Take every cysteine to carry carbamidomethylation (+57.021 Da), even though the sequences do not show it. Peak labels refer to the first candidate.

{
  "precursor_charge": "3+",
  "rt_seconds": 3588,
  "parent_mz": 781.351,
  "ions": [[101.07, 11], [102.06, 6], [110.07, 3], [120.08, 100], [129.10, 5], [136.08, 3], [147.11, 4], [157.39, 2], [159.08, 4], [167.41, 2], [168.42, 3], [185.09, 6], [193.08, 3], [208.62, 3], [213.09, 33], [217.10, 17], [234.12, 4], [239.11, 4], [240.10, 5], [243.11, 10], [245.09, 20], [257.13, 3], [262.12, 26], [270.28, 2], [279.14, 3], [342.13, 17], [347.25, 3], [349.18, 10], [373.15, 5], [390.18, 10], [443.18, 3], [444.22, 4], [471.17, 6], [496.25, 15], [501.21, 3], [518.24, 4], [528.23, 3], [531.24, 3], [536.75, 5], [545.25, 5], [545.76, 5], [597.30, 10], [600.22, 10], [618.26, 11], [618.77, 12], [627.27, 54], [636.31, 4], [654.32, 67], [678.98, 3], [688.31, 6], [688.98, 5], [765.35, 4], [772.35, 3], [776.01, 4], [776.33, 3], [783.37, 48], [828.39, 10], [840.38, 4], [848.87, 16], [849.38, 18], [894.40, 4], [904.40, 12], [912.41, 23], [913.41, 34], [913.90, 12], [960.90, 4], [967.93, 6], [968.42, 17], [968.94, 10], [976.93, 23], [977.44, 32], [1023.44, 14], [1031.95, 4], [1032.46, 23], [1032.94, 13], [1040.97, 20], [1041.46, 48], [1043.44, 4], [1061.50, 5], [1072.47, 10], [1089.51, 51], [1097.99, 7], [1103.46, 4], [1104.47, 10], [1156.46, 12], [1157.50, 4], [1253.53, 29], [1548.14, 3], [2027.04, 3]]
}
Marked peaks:
101.07	immonium Q
102.06	immonium E
120.08	immonium F
159.08	int(TG)
185.09	int(PD-28)
193.08	y2
213.09	int(PD)
234.12	a2
243.11	int(NQ)
245.09	b2-17
257.13	int(QQ)
262.12	b2
342.13	int(EPD)
349.18	y3
373.15	b3-17
390.18	b3
444.22	int(RTGE)
471.17	int(EPDE)
496.25	y4
501.21	b4-17
518.24	b4
536.75	b9-17(2+)
545.25	b9(2+)
597.30	y5
600.22	int(PDEEE)
618.26	y11-18(2+)
618.77	y11-17(2+)
627.27	y11(2+)
636.31	y6-18
654.32	y6
765.35	y7-18
783.37	y7
848.87	y15(2+)
849.38	y15(2+) 13C
894.40	y8-18
904.40	y16-17(2+)
912.41	y8
967.93	y17-18(2+)
968.42	y17-17(2+)
976.93	y17(2+)
977.44	y17(2+) 13C
1023.44	y9-18
1031.95	y18-18(2+)
1032.46	y18-17(2+)
1040.97	y18(2+)
1041.46	y9
1072.47	b9-17
1089.51	b9
1097.99	y19(2+)
1156.46	y10
1253.53	y11
Ranking:
- FNQQQRTGEPDEEEGTFRSS (prob. 0.99)
Elemental formula: C96H144N30O39
Explained intensity: 80%
Backbone bonds with an ion: 15 of 19
From protein: Phospholemman (FXYD1, O00168)
Location: 64-83
Neutral mass: 2341.031 Da
Order not shown by the fragments: R6-E9

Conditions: The sample comes from Homo sapiens. The sample: method: Q Exactive, LC-MS/MS. Fragmentation method: HCD.